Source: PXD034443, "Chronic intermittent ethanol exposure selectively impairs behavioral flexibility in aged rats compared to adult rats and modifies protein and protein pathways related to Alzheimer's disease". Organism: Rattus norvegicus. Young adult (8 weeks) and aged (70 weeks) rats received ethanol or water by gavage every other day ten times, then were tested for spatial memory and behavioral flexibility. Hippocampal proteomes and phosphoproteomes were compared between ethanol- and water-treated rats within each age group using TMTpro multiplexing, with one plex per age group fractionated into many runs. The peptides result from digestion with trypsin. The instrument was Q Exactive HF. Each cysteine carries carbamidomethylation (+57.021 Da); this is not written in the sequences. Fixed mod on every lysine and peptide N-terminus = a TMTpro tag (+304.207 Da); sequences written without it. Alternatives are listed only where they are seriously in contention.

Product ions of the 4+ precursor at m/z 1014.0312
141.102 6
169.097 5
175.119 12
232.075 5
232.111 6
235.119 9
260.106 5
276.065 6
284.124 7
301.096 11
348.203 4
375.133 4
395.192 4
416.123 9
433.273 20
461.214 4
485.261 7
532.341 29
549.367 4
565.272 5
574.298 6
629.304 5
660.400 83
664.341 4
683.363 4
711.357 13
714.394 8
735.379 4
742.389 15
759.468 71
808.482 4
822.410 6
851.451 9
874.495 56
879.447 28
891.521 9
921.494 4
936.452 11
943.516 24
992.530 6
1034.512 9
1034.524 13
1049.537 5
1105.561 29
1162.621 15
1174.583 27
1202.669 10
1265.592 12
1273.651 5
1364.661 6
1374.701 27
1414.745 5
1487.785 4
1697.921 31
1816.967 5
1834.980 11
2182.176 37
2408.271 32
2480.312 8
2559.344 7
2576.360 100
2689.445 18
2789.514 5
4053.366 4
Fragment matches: 175.119 -> y1; 565.272 -> y4; 664.341 -> y5; 735.379 -> y6; 822.410 -> y7; 936.452 -> y8; 1049.537 -> y9; 1162.621 -> y10; 1374.701 -> y12; 1487.785 -> y13; 1697.921 -> y15; 1834.980 -> y16; 2182.176 -> y19; 2408.271 -> y21; 2576.360 -> y23; 2689.445 -> y24; 1174.583 -> y31^3; 433.273 -> b1; 532.341 -> b2; 660.400 -> b3; 759.468 -> b4; 874.495 -> b5; 1034.524 -> b6; 1105.561 -> b7; 1265.592 -> b8; 1364.661 -> b9; 1816.967 -> y16-H2O; 2559.344 -> y23-NH3; 141.102 -> PA-CO internal; 169.097 -> PA internal; 232.075 -> CA internal; 232.111 -> CV-CO internal; 235.119 -> PH internal; 260.106 -> CV internal; 276.065 -> DC internal; 348.203 -> PHL internal; 375.133 -> VDC internal; 395.192 -> PAPE internal; 461.214 -> PEPH internal; 485.261 -> PHLH internal; 574.298 -> PEPHL internal; 629.304 -> PAPEPH internal; 711.357 -> PEPHLH internal
Sequence: QVQVDCACVLPAPEPHLHPLLPDLLNSAVFQDR, near certain
Modified residues: only the fixed ones
Formula: C174[13C]7H287N47[15N]2O52S2
Theoretical neutral mass: 4052.0937 Da
Precursor error: +0.5 ppm
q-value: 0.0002
Protein: UMP-CMP kinase 2, mitochondrial (Cmpk2, D3ZC63)
Observed mass: 4052.096 Da
Order not shown by the fragments: P11-A12, P13-E14, P15-L17, P19-L20, P22-D23, F30-D32